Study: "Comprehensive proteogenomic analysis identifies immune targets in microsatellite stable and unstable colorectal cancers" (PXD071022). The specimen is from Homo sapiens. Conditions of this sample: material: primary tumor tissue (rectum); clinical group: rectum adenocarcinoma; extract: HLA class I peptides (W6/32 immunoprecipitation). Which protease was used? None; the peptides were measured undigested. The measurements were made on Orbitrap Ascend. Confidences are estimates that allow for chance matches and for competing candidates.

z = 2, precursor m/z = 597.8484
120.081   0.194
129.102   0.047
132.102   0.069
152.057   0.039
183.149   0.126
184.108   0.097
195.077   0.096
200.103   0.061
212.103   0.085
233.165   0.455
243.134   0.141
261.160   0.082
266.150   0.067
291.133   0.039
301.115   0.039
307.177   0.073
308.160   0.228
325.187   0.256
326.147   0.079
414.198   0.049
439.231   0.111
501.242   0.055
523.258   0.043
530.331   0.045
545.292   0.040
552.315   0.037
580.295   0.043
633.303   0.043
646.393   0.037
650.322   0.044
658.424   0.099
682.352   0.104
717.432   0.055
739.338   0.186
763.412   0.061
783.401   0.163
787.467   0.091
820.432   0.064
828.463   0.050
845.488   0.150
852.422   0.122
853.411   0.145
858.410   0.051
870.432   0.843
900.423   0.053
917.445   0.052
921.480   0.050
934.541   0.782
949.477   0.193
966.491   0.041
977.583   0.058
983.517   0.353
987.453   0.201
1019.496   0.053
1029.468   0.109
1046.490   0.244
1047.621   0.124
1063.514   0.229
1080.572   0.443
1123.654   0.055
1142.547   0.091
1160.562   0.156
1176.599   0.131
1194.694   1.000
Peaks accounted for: 530.331: y(5), 658.424: y(6), 787.467: y(7), 934.541: y(8), 1047.621: y(9), 261.160: b(2), 977.583: b(8), 200.103: y(2)-H2O, 233.165: a(2), 1194.694: p, 120.081: Imm-F
Ranking:
* FIFEKKLAQA (0.99)
Monoisotopic mass: 1193.6808 Da
Bond coverage: 6 of 9
From protein: Ankyrin repeat and LEM domain-containing protein 2 (ANKLE2, Q86XL3)
Protein's organism: Homo sapiens
Observed mass: 1193.682 Da
Order taken from the database: K6-A8, Q9-A10
Looks chimeric with: NPISTHIGNEL, charge 2, m/z 597.81; its peaks: 132.102: y(1), 212.103: b(2), 325.187: b(3), 545.292: y(5), 650.322: b(6), 682.352: y(6), 763.412: b(7), 783.401: y(7), 820.432: b(8), 870.432: y(8), 983.517: y(9), 1063.514: b(10), 1080.572: y(10)